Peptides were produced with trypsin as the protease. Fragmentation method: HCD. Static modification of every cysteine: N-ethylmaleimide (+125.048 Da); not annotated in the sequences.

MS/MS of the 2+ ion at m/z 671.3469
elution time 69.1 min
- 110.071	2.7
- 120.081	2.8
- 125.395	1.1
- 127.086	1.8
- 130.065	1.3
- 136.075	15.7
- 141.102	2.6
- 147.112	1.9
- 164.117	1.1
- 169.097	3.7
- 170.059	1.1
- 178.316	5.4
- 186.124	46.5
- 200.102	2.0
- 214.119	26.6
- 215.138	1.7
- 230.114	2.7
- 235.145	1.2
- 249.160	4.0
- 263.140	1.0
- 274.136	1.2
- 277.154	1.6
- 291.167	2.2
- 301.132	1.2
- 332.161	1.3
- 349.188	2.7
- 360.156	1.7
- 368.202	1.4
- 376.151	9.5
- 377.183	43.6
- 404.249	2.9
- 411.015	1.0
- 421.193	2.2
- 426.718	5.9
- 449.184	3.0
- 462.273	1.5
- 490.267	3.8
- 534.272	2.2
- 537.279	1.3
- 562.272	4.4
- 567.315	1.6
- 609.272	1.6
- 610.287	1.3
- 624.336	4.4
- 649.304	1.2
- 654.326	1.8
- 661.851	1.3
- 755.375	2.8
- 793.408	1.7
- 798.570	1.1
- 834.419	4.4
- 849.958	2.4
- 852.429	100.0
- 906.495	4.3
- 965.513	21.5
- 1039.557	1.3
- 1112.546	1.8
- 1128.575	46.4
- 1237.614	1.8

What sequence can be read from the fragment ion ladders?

Precursor neutral mass is 1340.679 Da (m/z 671.3469, charge state 2+).

y ladder from the C-terminus, baseline water + proton = 19.018:
y1 147.112: +128.094 = K
y3 291.167: +144.055 = a gap, perhaps G + S
y4 404.249: +113.082 = L/I
y5 567.315: +163.066 = Y
y6 624.336: +57.021 = G
y7 755.375: +131.039 = M
y8 852.429: +97.054 = P
y9 965.513: +113.084 = L/I
y10 1128.575: +163.062 = Y
End of the y ladder to MH+: 213.11 = a gap, perhaps G + R, or N + V

b ladder as read from the N-terminus, with a proton (1.007) as the base:
b2 214.119: +213.112 = a gap, perhaps G + R, or N + V
b3 377.183: +163.064 = Y
b4 490.267: +113.084 = L/I

Putting the steps together: (213.112 Da)YLPMGYL(144.055 Da)K. This is not a full sequence. L stands for leucine or isoleucine, which have the same mass.

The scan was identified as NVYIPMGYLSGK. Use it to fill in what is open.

NV accounts for the 213.112 gap (calc. 213.111).
SG accounts for the 144.055 gap (calc. 144.053).
The whole peptide comes to 1340.680 Da, against 1340.679 measured.

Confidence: confident, 99%
Annotation: 852.429 y(8) | 186.124 a(2) | 1128.575 y(10) | 377.183 b(3) | 214.119 b(2) | 965.513 y(9) | 136.075 Imm-Y | 426.718 y(8) 2+ | 834.419 y(8)-H2O | 562.272 PMGYL internal | 624.336 y(6) | 249.160 YI-CO internal | 490.267 b(4) | 449.184 PMGY internal | 404.249 y(4) | 755.375 y(7) | 349.188 a(3) | 291.167 y(3) | 147.112 y(1) | 360.156 b(3)-NH3 | 567.315 y(5) | 277.154 YI internal | 462.273 a(4) | 235.145 VY-CO internal | 649.304 PMGYLS internal | 263.140 VY internal